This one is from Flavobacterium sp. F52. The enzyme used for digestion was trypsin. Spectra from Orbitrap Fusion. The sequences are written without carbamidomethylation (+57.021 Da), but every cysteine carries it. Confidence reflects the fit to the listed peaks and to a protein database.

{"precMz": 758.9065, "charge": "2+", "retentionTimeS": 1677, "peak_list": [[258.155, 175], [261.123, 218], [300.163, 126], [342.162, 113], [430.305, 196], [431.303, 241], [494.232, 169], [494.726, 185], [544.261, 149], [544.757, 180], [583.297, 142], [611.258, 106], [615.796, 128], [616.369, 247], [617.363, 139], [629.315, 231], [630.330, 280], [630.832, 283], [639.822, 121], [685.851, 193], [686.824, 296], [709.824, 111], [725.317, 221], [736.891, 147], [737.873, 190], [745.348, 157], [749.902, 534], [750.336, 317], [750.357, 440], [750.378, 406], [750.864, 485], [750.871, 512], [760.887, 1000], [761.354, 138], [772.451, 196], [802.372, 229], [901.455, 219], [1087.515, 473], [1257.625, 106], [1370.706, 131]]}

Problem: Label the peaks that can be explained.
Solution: b2 = 258.155, y4 = 430.305, b11²⁺ = 544.261, y6 = 616.369, b13²⁺ = 629.315, y13²⁺ = 630.330, y13²⁺ isotope = 630.832, b14²⁺ = 685.851, b7 = 745.348, p-H2O²⁺ = 749.902, y8 = 772.451, b8 = 802.372, b9 = 901.455, b11 = 1087.515, b13 = 1257.625, b14 = 1370.706

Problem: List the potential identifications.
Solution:
#1 TRPGGFEGVGEIGLK (prob. 99%)

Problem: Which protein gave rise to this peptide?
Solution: chorismate mutase (EJB19_03820, A0AA94F458, Flavobacterium columnare), residues 58 to 72 (shared; other genes: 5).

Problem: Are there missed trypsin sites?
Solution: Zero missed sites.